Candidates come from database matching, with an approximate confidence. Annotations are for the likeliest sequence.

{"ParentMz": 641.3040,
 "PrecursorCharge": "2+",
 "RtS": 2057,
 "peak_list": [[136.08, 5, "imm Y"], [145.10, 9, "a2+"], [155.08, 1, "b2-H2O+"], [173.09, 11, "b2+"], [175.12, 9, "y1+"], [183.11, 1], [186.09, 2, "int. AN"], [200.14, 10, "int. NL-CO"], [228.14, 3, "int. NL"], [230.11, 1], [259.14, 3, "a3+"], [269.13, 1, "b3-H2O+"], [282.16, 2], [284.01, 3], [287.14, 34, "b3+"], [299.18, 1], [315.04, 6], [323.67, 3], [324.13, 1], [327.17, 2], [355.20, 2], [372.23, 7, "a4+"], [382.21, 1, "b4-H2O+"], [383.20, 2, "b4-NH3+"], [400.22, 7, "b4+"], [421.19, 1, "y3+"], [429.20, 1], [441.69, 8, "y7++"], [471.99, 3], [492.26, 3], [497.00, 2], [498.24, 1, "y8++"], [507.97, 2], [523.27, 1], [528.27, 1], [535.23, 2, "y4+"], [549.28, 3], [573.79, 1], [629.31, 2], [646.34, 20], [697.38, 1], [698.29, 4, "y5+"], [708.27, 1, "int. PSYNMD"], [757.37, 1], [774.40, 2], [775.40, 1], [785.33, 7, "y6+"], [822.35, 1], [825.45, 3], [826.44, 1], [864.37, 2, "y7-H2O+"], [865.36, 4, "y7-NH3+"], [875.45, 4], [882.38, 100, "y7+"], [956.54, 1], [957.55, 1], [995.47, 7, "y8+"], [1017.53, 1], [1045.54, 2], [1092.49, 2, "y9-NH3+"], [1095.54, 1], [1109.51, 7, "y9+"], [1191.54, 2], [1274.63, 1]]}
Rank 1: TANLPSYNMDR (0.99)
PTMs: none
Theoretical neutral mass: 1280.5819 Da
Error: +9.0 ppm
Precursor neutral mass: 1280.593 Da
Stretches of unproven order: T1-A2, M9-D10

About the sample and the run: The material is from Homo sapiens. Spectra were acquired by HCD fragmentation.